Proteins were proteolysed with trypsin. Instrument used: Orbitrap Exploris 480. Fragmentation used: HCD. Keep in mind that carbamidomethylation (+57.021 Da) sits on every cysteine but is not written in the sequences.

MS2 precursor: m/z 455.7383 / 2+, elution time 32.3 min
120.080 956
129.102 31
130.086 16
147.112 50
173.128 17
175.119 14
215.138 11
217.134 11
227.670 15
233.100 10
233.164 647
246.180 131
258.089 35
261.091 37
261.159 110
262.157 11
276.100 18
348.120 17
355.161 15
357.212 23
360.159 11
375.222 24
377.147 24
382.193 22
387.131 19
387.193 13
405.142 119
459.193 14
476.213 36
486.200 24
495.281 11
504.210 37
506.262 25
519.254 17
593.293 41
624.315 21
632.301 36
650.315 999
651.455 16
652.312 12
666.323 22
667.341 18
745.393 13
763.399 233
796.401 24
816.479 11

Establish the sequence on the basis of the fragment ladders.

The uncharged mass of the precursor at m/z 455.7383 (2+) is 909.462 Da.

For the y series, read from the C-terminus and start from water plus a proton (19.018):
y1 147.112: +128.094 = K
y2 246.180: +99.068 = V
y3 375.222: +129.042 = E
y4 506.262: +131.040 = M
y5 593.293: +87.031 = S
y6 650.315: +57.022 = G
y7 763.399: +113.084 = L/I
Last y -> MH+ (whole peptide): 147.07 = F

The peptide that matches is FLGSMEVK, with a calculated mass of 909.463 Da. The masses do not tell L from I, so that choice is not read from the ladders.

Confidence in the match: 99%
Assignments: 147.112 y(1) +K | 246.180 y(2) +V | 375.222 y(3) +E | 506.262 y(4) +M | 593.293 y(5) +S | 650.315 y(6) +G | 763.399 y(7) +L | 261.159 b(2) +FL | 129.102 y(1)-H2O | 130.086 y(1)-NH3 | 357.212 y(3)-H2O | 632.301 y(6)-H2O | 745.393 y(7)-H2O | 233.164 a(2) | 258.089 GSM-H2O internal | 261.091 ME internal | 276.100 GSM internal | 348.120 SME internal | 360.159 MEV internal | 405.142 GSME internal | 120.080 imm. F